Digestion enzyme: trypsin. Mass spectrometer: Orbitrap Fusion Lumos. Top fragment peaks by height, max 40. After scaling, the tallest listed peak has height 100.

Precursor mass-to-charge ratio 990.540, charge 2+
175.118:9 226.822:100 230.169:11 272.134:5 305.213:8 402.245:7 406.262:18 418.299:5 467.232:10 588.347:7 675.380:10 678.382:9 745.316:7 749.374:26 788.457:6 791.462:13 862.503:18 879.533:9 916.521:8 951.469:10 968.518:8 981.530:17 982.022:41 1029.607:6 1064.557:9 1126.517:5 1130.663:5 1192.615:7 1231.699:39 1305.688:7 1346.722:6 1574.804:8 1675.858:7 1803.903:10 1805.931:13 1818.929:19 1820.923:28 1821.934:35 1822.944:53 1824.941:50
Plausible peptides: {"[TMTpro]-TNNDTTLQLSSVLNR": 0.99}
Calculated mass: 1979.0608 Da; Backbone bonds with an ion: 11 of 14; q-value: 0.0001; Observed mass: 1979.065 Da; Stretches of unproven order: S11-V12, L13-N14
Peaks accounted for:
ion	m/z
y1	175.118
y2-NH3	272.134
whole tag	305.213
y3	402.245
b1	406.262
y5	588.347
y6	675.380
b4	749.374
y7	788.457
y8	916.521
b6	951.469
p-H2O++	981.530
p-NH3++	982.022
y9	1029.607
b7	1064.557
y10	1130.663
b8	1192.615
y11	1231.699
b9	1305.688
y12	1346.722
y14	1574.804
b14	1805.931